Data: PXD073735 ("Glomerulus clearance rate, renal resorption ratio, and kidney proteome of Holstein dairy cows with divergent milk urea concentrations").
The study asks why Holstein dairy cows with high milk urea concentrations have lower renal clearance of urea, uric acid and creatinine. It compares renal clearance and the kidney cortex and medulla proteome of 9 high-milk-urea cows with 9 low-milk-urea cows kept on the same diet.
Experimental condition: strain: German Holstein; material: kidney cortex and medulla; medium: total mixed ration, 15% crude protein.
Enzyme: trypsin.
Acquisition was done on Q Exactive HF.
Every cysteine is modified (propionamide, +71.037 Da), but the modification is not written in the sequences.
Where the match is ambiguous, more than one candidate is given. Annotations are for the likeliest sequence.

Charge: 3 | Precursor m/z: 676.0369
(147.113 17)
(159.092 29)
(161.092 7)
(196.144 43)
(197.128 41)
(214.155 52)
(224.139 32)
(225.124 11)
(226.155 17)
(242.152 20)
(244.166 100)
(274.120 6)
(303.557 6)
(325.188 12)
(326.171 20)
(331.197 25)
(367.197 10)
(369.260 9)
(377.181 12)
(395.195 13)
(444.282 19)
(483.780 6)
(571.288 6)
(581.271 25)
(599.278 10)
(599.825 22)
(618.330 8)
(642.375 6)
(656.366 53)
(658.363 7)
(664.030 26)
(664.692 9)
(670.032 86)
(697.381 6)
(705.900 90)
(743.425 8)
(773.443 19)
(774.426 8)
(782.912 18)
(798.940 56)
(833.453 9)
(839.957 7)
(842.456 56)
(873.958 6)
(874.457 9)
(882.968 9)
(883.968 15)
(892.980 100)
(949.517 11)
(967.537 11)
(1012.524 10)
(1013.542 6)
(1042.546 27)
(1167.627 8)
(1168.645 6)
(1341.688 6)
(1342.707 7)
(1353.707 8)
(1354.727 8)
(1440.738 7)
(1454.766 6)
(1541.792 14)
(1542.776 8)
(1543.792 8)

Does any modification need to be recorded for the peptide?
Nope.

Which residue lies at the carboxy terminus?
Lysine, i.e. K.

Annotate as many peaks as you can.
147.113 is y1; 244.166 is y2; 331.197 is y3; 444.282 is y4; 773.443 is y7; 1042.546 is y10; 599.825 is y11^2; 656.366 is y12^2; 705.900 is y13^2; 798.940 is y14^2; 842.456 is y15^2; 892.980 is y16^2; 949.517 is y17^2; 242.152 is b2; 226.155 is y2-H2O; 697.381 is y13-NH3^2; 833.453 is y15-H2O^2; 883.968 is y16-H2O^2; 224.139 is b2-H2O; 225.124 is b2-NH3; 325.188 is b3-H2O; 326.171 is b3-NH3; 599.278 is b5-NH3; 967.537 is b8-NH3; 483.780 is b8-H2O^2; 618.330 is b11-H2O^2; 782.912 is b14-H2O^2; 882.968 is b16-H2O^2; 214.155 is a2; 670.032 is precursor-H2O^3; 274.120 is int. SW; 369.260 is int. VLR; 159.092 is Imm-W

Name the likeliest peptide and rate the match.
QLTSWVLRPGDSLELSPK
Reliability: 99%

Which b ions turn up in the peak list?
b2.

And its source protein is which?
Proline dehydrogenase (PRODH2, F1MZH9), residues 172 to 189.